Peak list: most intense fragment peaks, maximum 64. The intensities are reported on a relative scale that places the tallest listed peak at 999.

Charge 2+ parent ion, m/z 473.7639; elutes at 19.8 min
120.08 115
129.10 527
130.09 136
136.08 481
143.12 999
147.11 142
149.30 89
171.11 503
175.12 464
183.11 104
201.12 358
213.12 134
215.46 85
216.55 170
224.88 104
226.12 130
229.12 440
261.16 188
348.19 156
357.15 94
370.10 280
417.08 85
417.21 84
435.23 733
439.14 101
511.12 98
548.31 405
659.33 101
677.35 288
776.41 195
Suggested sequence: AVVEISSNK - 0.98
Molecular formula: C40H71N11O15
Share of listed intensity explained: 58%
Bond coverage: 6 of 8
Peak annotations:
143.12,a2
129.10,y1-H2O
171.11,b2
229.12,internal-VE
548.31,y5
201.12,internal-IS
677.35,y6
776.41,y7
261.16,y2
348.19,y3
147.11,y1
130.09,y1-NH3
183.11,internal-IS-H2O
417.21,y4-H2O

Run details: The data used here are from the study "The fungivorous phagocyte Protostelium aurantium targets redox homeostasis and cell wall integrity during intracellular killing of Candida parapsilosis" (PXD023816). Species in the dataset: Lodderomyces parapsilosis and Planoprotostelium fungivorum. Sample details: material: amoeba trophozoite cytoplasmic granules; medium: 2 mM phosphate buffer with Candida parapsilosis as food; extract: 2% acetic acid extract of membrane pellet, 10 kDa concentrated. Protein digestion was performed with trypsin. Instrument = Q Exactive HF.